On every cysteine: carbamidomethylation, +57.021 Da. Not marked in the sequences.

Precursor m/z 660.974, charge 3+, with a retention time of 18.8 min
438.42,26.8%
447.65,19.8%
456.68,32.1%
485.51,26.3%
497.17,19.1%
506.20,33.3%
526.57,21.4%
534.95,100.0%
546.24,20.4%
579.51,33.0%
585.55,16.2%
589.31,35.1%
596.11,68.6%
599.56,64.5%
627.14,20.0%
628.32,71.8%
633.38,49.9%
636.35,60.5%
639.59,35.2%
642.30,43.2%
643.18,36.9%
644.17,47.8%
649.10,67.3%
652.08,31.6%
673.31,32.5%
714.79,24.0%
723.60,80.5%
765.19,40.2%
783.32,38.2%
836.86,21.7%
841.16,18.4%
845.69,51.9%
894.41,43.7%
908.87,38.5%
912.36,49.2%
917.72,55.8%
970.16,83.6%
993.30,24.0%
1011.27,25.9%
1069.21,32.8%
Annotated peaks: y_8-H2O²⁺ = 447.65 | y_8²⁺ = 456.68 | b_8²⁺ = 485.51 | y_9-H2O²⁺ = 497.17 | y_9²⁺ = 506.20 | b_9-NH3²⁺ or b_9-H2O²⁺ = 526.57 | y_5 or b_9²⁺ = 534.95 | y_15³⁺ = 585.55 | b_10²⁺ = 599.56 | y_6 = 636.35 | b_11²⁺ = 673.31 | b_12-H2O²⁺ = 714.79 | b_12²⁺ = 723.60 | y_7 = 783.32 | b_14-H2O²⁺ = 836.86 | b_7 = 841.16 | b_14²⁺ = 845.69 | y_8 = 912.36 | b_16²⁺ = 917.72 | y_9-H2O = 993.30 | y_9 = 1011.27
Leading candidate: LLHEYNAEVEM[Oxidation]TPM[Oxidation]GSK - very high
Formula: C84H133N21O30S2
Theoretical neutral mass: 1979.8969 Da
From protein: Peptide chain release factor 3 (prfC, A0A2T5IQZ9)
Protein positions: 454-470
Protein's organism: Trichococcus patagoniensis
Observed mass: 1979.900 Da

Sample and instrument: Species: Trichococcus patagoniensis. Experimental condition: strain: DSM 18806T; material: cells; treatment: growth at 30 °C; extract: French press lysate, in-gel tryptic digest; fraction: gel slice a. Digestion: trypsin. The fragmentation method was CID, and the measurements were made on LTQ Orbitrap. Low-resolution MS/MS; allow 0.5 m/z on fragment masses.